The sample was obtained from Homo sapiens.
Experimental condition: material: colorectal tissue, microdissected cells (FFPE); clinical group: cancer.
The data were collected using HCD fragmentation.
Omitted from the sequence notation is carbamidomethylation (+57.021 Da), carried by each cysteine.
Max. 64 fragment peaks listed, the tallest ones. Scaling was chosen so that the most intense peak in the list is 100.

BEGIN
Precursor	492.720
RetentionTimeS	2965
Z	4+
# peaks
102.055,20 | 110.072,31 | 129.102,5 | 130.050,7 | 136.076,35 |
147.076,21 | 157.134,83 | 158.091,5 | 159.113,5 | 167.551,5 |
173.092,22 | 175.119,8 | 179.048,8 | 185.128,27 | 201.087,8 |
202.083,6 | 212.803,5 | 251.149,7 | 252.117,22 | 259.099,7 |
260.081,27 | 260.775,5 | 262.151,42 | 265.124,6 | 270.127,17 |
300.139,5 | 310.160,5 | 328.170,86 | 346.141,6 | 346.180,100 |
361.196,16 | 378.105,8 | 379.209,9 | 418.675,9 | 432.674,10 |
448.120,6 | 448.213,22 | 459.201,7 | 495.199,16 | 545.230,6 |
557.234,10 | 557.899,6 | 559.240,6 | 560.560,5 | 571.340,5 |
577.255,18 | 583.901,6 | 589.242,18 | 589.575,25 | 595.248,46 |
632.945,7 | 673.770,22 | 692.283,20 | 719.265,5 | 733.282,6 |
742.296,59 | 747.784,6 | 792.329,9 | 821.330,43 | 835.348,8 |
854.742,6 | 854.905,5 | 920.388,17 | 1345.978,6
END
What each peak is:
y1 +R	175.119
y2 +S	262.151
y4 +GE	448.213
y5 +E	577.255
y6 +D	692.283
y7 +E	821.330
y8 +V	920.388
y11(2+) +CEH	673.770
y12(2+) +H	742.296
y12(3+)	495.199
y14(2+) +SV	835.348
y14(3+)	557.234
y15(3+) +N	595.248
y16(3+) +L	632.945
b2 +AL	185.128
y1-17	158.091
y5-18	559.240
y12-18(2+)	733.282
a2	157.134
internal NS	202.083
imm. E	102.055
imm. H	110.072
Match: ALNSVHCEHVEDEGESR
Confidence in the match: firm
Mods: only the fixed ones
Elemental formula: C78H122N26O32S
Calculated monoisotopic mass: 1966.8439 Da
Bonds covered: 12 of 16
Source protein: Acetyl-CoA carboxylase 1 (ACACA, Q13085)
Residues: 1763-1779
Observed mass: 1966.851 Da